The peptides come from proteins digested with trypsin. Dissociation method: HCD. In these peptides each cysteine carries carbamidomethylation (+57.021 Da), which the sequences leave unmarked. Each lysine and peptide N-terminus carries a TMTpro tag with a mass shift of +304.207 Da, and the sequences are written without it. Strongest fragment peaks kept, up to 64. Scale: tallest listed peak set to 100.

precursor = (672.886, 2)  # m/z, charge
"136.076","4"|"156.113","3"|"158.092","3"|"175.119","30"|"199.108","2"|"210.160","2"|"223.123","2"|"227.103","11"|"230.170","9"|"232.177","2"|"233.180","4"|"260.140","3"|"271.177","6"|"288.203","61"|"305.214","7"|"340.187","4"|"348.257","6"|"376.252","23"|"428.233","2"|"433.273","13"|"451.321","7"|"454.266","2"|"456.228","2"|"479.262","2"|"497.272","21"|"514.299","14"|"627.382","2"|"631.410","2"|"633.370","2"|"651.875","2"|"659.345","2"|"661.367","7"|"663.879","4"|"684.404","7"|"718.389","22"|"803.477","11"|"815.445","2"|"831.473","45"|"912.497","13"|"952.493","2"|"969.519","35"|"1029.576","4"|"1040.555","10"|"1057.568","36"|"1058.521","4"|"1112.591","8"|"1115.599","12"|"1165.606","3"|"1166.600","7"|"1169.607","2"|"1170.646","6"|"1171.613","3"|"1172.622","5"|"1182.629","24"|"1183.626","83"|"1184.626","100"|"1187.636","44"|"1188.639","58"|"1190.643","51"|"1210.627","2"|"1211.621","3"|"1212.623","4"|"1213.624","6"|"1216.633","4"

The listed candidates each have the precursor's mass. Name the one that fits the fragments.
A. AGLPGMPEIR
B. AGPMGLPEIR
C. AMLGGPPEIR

Option: B; peptide: AGPMGLPEIR. b and y ions with a match: 10 for A, 15 for B and 8 for C.

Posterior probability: 0.99
Fragment ions:
288.203: y2
831.473: b6
1057.568: b8
969.519: y9
175.119: y1
376.252: b1
718.389: b5
497.272: y4-NH3
514.299: y4
433.273: b2
912.497: y8
227.103: int PE
803.477: a6
305.214: intact tag
661.367: b4
684.404: y6
271.177: y2-NH3
348.257: a1
1170.646: b9
340.187: int LPE
663.879: precursor-H2O++
1029.576: a8
158.092: y1-NH3
952.493: y9-NH3
199.108: int PE-CO
627.382: y5
815.445: y7
633.370: a4